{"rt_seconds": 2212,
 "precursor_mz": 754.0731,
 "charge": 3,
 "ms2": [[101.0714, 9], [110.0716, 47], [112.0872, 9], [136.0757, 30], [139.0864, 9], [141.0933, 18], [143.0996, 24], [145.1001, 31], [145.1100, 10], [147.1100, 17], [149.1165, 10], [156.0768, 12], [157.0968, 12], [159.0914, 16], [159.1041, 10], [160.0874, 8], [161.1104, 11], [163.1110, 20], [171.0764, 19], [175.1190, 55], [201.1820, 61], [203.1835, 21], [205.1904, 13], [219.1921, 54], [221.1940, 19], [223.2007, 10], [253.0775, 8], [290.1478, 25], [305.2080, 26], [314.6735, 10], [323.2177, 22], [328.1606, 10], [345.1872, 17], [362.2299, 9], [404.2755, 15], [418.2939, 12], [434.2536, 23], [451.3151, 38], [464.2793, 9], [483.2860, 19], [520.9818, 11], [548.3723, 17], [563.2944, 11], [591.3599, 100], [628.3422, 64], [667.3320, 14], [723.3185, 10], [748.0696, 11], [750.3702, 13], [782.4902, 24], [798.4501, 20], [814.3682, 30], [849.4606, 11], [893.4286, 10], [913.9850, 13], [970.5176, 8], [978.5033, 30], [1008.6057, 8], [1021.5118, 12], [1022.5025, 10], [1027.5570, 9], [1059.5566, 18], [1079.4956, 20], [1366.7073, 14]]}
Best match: (itraq8)-EEC(cam)VAADGVSRPLLAVNR 90%
Modifications: an iTRAQ 8-plex tag on the N-terminus and carbamidomethylation on C3
Elemental formula: C88[13C]7H162N29[15N]O31S
Bond coverage: 7 of 17
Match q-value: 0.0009
Observed mass: 2259.197 Da
Residues whose order the peaks leave open: V4-A5, A6-D7, G8-R11, P12-N17
Marked peaks: 591.3599 y11++, 175.1190 y1, 782.4902 y7, 434.2536 b1, 1079.4956 b7, 913.9850 y17++, 849.4606 y16++, 563.2944 b2, 748.0696 precursor-H2O+++, 723.3185 b3, 893.4286 b5, 112.0872 R-NH3 immonium, 1008.6057 y9-NH3

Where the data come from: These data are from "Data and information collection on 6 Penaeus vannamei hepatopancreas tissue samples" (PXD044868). Material from Penaeus vannamei was analysed. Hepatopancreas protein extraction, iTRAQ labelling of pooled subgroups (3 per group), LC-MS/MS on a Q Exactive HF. Sample conditions: material: hepatopancreas; treatment: white spot syndrome virus infection; time: 12 h post infection. The protein sample was treated with trypsin for digestion. The measurements were made on Q Exactive HF.